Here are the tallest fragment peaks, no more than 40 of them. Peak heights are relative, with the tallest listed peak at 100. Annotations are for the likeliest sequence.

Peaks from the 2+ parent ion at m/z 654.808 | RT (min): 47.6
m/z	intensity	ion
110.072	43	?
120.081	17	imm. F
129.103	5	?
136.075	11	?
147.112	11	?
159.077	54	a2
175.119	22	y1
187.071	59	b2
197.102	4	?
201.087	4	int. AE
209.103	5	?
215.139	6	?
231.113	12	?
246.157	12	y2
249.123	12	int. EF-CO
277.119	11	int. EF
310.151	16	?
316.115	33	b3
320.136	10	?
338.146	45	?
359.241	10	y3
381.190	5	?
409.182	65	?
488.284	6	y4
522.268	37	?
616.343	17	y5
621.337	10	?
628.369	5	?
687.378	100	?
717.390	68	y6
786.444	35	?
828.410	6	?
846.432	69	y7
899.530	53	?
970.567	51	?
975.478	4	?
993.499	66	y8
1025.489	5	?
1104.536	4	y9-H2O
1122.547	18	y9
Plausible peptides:
1. DAEFETQEIAR 0.99
Modifications: none
Formula: C55H85N15O22
Calculated monoisotopic mass: 1307.5994 Da
Intensity explained: 47%
Backbone bonds with an ion: 9 of 10
Protein: SLH domain-containing protein (LOC101254456, A0A3Q7FH76)
Observed mass: 1307.601 Da
Order not fixed by the main ion series: D1-A2

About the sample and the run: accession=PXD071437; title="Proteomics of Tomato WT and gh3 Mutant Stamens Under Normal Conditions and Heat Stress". Species: Solanum lycopersicum. Recorded for this sample: strain: Micro-Tom; material: stamens from 10 mm floral buds. Cleavage enzyme: trypsin. Recorded on Q Exactive.